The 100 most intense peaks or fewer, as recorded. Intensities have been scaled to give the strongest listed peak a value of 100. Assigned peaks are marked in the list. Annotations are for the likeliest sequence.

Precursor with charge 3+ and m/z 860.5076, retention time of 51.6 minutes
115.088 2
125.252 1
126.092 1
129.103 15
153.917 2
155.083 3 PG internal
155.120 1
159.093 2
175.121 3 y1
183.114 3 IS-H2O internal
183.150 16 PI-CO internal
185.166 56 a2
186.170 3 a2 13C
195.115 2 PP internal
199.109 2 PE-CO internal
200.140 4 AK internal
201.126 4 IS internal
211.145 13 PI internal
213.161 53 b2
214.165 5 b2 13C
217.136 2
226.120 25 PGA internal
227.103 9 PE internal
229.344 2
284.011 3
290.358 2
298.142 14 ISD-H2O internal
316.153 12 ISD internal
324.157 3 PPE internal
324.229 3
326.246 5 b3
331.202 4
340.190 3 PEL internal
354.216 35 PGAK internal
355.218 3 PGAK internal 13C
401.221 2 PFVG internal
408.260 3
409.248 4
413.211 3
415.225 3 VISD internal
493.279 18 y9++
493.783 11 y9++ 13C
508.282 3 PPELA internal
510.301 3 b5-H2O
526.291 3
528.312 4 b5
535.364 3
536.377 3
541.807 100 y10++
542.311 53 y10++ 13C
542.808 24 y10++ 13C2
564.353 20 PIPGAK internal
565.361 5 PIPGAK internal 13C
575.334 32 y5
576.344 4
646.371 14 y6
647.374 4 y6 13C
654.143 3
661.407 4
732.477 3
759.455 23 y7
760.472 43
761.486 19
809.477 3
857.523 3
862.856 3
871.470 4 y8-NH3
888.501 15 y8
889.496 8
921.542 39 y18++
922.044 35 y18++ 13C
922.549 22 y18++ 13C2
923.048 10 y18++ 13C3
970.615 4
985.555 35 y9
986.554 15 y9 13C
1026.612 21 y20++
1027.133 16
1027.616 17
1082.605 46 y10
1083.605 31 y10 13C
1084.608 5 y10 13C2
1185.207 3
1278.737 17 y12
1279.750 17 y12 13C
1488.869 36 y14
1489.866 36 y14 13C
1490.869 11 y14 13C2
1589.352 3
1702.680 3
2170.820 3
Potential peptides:
- LVISDPIPGAKPLPVPPELAPFVGR	0.99
Mods: none; Formula: C123H199N29O31; Monoisotopic mass: 2578.4887 Da; Error: +4.8 ppm; Matched intensity: 83%; Order taken from the database: L1-V2, S4-D5, P6-I7, P8-K11, P12-L13, P14-V15, P21-G24

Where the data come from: Taxon: Homo sapiens. The fragments were produced by HCD.